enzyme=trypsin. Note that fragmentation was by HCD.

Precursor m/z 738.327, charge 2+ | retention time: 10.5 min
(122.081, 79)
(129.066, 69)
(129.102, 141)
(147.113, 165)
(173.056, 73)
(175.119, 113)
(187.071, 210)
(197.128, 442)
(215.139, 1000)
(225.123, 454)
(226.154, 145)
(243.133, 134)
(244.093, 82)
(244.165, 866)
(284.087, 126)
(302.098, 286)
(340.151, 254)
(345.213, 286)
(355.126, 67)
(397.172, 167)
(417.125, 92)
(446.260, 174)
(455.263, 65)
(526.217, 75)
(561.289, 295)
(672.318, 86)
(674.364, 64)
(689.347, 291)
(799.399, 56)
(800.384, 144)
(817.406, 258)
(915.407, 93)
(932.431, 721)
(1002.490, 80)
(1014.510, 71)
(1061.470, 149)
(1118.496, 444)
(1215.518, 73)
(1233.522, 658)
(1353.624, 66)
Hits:
#1 ELDGEDQQDTTPK: 0.99
Modified residues: none
Matched intensity: 88%
Backbone bonds with an ion: 11 of 12
Observed mass: 1474.639 Da
Cleavage: one end was not made by the enzyme
Order taken from the database: E1-L2
Identified fragments: 129.102 = y1-H2O; 147.113 = y1; 173.056 = int(DG); 187.071 = int(GE); 215.139 = a2; 225.123 = b2-H2O; 226.154 = y2-H2O; 243.133 = b2; 244.093 = int(DQ); 244.165 = y2; 284.087 = int(DGE-H2O); 302.098 = int(DGE); 340.151 = b3-H2O; 345.213 = y3; 397.172 = b4-H2O; 417.125 = int(DGED); 446.260 = y4; 526.217 = b5-H2O; 561.289 = y5; 672.318 = y6-NH3; 689.347 = y6; 799.399 = y7-H2O; 800.384 = y7-NH3; 817.406 = y7; 915.407 = y8-NH3; 932.431 = y8; 1061.470 = y9; 1118.496 = y10; 1215.518 = y11-H2O; 1233.522 = y11